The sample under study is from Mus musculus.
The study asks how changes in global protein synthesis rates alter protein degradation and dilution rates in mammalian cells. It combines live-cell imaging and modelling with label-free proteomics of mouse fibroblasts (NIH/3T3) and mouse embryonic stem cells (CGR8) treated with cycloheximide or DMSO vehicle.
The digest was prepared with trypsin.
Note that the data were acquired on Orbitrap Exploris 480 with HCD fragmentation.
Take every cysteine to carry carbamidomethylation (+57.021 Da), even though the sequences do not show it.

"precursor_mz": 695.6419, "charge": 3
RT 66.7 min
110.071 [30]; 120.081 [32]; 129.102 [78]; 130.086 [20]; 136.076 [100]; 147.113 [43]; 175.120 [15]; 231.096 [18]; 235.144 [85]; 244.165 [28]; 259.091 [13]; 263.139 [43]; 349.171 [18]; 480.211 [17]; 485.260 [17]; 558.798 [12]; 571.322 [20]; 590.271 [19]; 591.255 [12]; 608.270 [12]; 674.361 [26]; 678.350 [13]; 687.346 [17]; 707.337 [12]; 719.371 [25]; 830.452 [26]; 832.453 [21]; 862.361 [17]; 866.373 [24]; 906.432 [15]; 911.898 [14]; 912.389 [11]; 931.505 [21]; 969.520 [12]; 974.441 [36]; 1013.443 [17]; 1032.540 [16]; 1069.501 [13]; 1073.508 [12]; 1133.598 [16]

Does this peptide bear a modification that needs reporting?
Nope.

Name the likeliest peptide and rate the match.
VYVADNCGHYAQVQMSDK
Chance of being right: 0.99

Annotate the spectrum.
110.071 imm(H), 129.102 y1-18, 130.086 y1-17, 136.076 imm(Y), 147.113 y1, 235.144 a2, 263.139 b2, 349.171 y3, 480.211 y4, 608.270 y5, 707.337 y6, 862.361 y15^2+, 906.432 y8, 911.898 y16^2+, 912.389 b16^2+, 1069.501 y9